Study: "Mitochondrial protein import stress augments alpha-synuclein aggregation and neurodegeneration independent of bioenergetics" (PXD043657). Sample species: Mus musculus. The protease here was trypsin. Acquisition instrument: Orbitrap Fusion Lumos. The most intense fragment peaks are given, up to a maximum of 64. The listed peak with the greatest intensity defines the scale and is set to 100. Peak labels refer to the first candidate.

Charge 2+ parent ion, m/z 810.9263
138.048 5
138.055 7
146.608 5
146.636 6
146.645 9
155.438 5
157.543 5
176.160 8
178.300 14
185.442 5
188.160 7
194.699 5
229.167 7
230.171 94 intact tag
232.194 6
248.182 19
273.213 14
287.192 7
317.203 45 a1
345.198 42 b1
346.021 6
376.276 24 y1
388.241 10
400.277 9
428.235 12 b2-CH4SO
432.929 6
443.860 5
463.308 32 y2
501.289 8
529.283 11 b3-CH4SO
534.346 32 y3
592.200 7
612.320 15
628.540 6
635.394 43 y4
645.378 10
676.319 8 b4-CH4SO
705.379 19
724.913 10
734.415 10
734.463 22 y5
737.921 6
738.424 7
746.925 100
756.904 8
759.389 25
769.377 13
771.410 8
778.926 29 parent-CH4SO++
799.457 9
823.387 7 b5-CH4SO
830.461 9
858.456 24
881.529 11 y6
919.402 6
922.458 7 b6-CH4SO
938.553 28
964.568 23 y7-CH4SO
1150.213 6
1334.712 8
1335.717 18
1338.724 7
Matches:
* (+229.16)-DM(+15.99)TM(+15.99)FVTASK(+229.16) (high, 99%)
Molecular formula: C64[13C]8H119N13[15N]2O22S2; Theoretical neutral mass: 1619.8305 Da; Precursor error: +4.7 ppm; Explained intensity: 45%; Bonds covered: 7 of 9; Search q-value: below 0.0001; Observed mass: 1619.838 Da; Order not fixed by the main ion series: M2-M4